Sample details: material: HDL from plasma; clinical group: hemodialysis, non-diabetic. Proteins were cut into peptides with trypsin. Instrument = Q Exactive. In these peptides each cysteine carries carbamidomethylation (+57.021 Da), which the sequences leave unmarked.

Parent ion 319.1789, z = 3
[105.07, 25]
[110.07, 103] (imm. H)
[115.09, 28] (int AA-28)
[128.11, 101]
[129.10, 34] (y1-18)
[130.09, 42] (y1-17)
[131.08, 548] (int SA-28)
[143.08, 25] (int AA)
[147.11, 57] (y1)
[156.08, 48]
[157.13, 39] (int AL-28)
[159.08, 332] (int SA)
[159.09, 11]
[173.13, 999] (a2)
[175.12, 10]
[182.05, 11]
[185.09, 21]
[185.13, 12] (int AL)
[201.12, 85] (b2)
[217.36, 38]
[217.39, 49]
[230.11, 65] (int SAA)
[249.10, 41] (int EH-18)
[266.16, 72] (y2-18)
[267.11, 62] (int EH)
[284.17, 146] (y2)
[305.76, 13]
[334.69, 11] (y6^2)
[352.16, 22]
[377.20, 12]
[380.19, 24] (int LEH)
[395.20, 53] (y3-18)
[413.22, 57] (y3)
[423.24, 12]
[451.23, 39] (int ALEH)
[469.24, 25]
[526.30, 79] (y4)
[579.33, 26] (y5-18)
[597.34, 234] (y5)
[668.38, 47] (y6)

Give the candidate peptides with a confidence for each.
SISAALEHK, probability 99%

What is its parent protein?
Apolipoprotein B-100 (APOB, P04114), residues 1959 to 1967.